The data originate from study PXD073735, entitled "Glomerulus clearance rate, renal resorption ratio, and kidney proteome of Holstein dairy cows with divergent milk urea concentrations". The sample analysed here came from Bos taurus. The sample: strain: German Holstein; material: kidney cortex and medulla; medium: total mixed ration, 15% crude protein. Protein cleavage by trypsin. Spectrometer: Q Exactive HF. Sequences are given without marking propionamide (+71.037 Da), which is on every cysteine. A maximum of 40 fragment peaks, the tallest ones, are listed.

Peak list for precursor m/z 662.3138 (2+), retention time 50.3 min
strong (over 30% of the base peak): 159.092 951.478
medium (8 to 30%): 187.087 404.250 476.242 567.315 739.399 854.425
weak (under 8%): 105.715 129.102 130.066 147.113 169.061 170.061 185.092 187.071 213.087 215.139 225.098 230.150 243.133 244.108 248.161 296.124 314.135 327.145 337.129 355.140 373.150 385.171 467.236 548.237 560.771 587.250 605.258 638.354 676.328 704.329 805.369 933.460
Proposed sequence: EGWPDTAYGVTK
Certainty: 99%
Other candidates: none
PTMs: none; Chemical formula: C60H86N14O20; Calculated mass: 1322.6143 Da; Matched intensity: 85%; Bonds covered: 9 of 11; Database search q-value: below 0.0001; Protein match: Carbonyl reductase [NADPH] 1 (CBR1, Q3SZD7); Residues: 187-198; Species: Bos taurus
Labelled peaks:
y1-H2O 129.102
y1 147.113
imm W 159.092
b2-H2O 169.061
int(PD-CO) 185.092
b2 187.071
int(PD) 213.087
y2-H2O 230.150
int(GW) 244.108
y2 248.161
int(PDT-H2O) 296.124
int(PDT) 314.135
b3-H2O 355.140
b3 373.150
int(PDTA) 385.171
y4 404.250
y9-H2O^2+ 467.236
y9^2+ 476.242
int(PDTAY) 548.237
y10-NH3^2+ 560.771
y5 567.315
int(PDTAYG) 605.258
y6 638.354
y7 739.399
y8 854.425
y9-H2O 933.460
y9 951.478